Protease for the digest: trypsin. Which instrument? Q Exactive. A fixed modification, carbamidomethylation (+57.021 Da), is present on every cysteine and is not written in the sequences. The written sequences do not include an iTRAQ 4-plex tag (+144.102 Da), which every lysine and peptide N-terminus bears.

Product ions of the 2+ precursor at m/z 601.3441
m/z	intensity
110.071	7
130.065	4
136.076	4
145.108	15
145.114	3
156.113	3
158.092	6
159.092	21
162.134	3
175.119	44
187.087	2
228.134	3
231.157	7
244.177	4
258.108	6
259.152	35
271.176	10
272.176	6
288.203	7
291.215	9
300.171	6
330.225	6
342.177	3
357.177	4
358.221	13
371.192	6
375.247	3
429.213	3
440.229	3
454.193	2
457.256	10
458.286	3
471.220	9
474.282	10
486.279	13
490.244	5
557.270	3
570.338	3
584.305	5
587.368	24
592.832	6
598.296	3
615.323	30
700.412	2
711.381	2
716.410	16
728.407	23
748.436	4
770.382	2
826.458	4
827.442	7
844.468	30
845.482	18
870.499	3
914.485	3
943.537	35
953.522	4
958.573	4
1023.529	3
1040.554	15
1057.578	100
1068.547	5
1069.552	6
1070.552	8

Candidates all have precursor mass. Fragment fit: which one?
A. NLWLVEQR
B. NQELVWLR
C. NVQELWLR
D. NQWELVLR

NVQELWLR (C).

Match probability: 0.99
Peak assignments:
ion	m/z
y1	175.119
y2	288.203
y3	474.282
y4	587.368
y5	716.410
y6	844.468
y7	943.537
b1	259.152
b2	358.221
b3	486.279
b4	615.323
b5	728.407
b6	914.485
y1-NH3	158.092
y2-NH3	271.176
y3-NH3	457.256
y4-NH3	570.338
y6-H2O	826.458
y6-NH3	827.442
b4-NH3	598.296
b5-NH3	711.381
a1	231.157
a2	330.225
a3	458.286
a5	700.412
precursor-NH3 2+	592.832
int(VQ)	228.134
int(QE)	258.108
int(LW-CO)	272.176
int(LW)	300.171
int(VQE)	357.177
int(QEL)	371.192
int(ELW)	429.213
int(QELW)	557.270
W immonium	159.092
intact tag	145.108